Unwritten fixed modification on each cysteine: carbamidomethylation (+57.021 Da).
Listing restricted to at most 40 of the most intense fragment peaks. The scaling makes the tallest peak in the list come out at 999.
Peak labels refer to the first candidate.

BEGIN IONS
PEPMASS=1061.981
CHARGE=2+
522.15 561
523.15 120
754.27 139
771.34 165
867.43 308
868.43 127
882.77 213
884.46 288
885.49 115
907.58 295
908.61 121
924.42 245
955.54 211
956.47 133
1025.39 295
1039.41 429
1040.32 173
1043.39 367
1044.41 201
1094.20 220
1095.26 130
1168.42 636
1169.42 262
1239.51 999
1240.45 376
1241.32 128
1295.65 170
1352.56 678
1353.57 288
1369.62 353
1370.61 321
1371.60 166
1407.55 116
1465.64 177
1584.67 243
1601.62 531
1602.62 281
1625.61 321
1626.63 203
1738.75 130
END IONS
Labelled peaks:
y4 522.15
y7 924.42
y8 1039.41
y9 1168.42
y10 1239.51
y11 1352.56
y12 1465.64
y13 1625.61
y14 1738.75
b7 771.34
b8 884.46
b9 955.54
b14 1601.62
b7-NH3 754.27
b8-NH3 867.43
b14-NH3 1584.67
y4 M+1 523.15
b8-NH3 M+1 868.43
b8 M+1 885.49
b9 M+1 956.47
y8 M+1 1040.32
y9 M+1 1169.42
y10 M+1 1240.45
y11 M+1 1353.57
b14 M+1 1602.62
y13 M+1 1626.63
Match: GQAQLCILAEDCNQPDYK
Chance of being right: 99%
Also possible: n/a
Modified residues: only the fixed ones | Elemental formula: C88H139N25O32S2 | Calculated monoisotopic mass: 2121.9459 Da | Bonds covered: 9 of 17 | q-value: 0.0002 | Organism: Chlamydomonas reinhardtii

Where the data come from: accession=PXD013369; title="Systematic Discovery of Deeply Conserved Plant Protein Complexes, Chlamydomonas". The sample analysed here came from Chlamydomonas reinhardtii. Experimental condition: run type: fraction series; strain: UTEX 2337 (cell wall-less); material: whole cells; extract: nuclear extract (CelLytic PN kit); method: size exclusion fractionation (BioSep-SEC-s4000), Orbitrap Fusion; fraction: 14. The digesting enzyme was trypsin. Fragment tolerance: 0.5 m/z.